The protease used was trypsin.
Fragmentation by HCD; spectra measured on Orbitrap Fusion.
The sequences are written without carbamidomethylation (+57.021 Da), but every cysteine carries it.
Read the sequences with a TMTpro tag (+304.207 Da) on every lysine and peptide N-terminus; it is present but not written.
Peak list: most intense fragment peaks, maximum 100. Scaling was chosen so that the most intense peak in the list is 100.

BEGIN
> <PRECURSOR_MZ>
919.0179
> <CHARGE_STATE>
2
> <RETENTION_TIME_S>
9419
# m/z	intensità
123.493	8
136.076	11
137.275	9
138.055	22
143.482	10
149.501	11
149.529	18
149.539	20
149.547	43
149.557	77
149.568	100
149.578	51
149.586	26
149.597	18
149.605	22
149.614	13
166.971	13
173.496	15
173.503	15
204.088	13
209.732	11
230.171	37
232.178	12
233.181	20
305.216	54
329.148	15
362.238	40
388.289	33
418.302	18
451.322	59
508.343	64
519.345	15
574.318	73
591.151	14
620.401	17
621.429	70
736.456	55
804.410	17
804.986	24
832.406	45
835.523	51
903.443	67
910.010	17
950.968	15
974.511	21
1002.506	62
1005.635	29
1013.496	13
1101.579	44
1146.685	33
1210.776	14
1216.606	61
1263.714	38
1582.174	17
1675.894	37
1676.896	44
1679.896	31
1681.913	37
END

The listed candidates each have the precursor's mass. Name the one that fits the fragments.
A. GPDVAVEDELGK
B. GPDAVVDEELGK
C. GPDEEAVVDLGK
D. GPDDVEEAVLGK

C, i.e. GPDEEAVVDLGK.

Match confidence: 0.99
Explained peaks:
451.322 y1
508.343 y2
621.429 y3
736.456 y4
835.523 y5
1005.635 y7
1263.714 y9
362.238 b1
574.318 b3
832.406 b5
903.443 b6
1002.506 b7
1101.579 b8
1216.606 b9
804.410 a5
974.511 a7
910.010 precursor-H2O++
305.216 intact tag